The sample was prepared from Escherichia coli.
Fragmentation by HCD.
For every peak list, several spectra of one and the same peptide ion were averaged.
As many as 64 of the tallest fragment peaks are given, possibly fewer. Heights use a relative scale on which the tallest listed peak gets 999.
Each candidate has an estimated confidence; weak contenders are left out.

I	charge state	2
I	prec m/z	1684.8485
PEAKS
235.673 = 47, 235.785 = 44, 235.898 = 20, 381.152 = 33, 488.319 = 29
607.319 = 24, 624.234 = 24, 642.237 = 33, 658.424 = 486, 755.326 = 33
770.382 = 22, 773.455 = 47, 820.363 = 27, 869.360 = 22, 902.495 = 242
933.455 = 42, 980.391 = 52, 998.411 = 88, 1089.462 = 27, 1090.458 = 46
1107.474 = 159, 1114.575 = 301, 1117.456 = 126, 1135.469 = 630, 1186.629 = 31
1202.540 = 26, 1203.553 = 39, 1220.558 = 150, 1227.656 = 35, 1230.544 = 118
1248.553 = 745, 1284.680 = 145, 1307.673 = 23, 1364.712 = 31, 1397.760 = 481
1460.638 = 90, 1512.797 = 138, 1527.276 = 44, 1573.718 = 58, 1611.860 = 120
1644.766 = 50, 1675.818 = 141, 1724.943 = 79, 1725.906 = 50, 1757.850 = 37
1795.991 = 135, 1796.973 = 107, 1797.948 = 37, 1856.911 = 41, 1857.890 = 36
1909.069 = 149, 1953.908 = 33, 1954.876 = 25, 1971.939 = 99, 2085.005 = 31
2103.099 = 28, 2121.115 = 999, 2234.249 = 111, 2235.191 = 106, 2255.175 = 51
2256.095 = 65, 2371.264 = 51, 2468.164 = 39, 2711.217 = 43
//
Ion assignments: {"381.152": "int(NEH)", "488.319": "y4", "624.234": "b5-18", "642.237": "b5", "658.424": "y6", "755.326": "b6", "773.455": "y7", "869.360": "b7", "902.495": "y8", "980.391": "b8-18", "998.411": "b8", "1107.474": "a9", "1114.575": "y10", "1117.456": "b9-18", "1135.469": "b9", "1220.558": "a10", "1227.656": "y11", "1230.544": "b10-18", "1248.553": "b10", "1284.680": "y12", "1307.673": "y24^2+", "1397.760": "y13", "1460.638": "b12", "1512.797": "y14", "1527.276": "y27^2+", "1573.718": "b13", "1611.860": "y15", "1644.766": "b14", "1675.818": "parent-18^2+", "1724.943": "y16", "1757.850": "b15", "1795.991": "y17", "1796.973": "y17 13C", "1797.948": "y17 13C2", "1856.911": "b16", "1857.890": "b16 13C", "1909.069": "y18", "1953.908": "b17-18", "1954.876": "b17-17", "1971.939": "b17", "2085.005": "b18", "2103.099": "y20-18", "2121.115": "y20", "2234.249": "y21", "2371.264": "y22"}
Candidates:
1. EADYYLNEHIPDIAIVDLGLPDEDGLSLIR | 99%
Elemental formula: C151H234N36O51; Monoisotopic mass: 3367.6824 Da; Matched intensity: 90%; Backbone bonds with an ion: 20 of 29; Protein: Transcriptional regulatory protein PhoP (phoP, P23836); Position in protein: 35-64